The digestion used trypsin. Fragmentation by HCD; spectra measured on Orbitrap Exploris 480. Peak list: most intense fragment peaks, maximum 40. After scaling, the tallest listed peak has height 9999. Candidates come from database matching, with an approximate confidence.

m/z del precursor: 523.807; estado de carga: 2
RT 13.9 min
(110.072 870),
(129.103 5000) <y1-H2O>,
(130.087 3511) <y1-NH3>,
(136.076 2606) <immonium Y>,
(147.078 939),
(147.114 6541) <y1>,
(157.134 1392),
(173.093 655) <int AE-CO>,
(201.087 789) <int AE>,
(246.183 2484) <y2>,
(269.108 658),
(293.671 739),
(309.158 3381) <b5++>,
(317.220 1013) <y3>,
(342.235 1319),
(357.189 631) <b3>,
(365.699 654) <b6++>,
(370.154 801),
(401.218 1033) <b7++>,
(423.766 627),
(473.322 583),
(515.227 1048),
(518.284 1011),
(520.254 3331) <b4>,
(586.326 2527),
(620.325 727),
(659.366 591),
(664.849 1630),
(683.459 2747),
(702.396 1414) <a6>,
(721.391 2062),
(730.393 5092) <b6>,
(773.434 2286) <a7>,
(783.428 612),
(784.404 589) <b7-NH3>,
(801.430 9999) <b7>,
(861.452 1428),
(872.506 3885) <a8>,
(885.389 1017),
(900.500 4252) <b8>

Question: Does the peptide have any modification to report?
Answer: None.

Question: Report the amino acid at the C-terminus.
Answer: K (lysine).

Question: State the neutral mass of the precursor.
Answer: (m/z − 1.00728) × 2 = 1045.599 Da.

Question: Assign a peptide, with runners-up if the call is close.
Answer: RAEYPLAVK [0.99]

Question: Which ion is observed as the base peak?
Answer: Peak m/z 801.430 -> b7: the first 7 residues (RAEYPLA), charge 1+.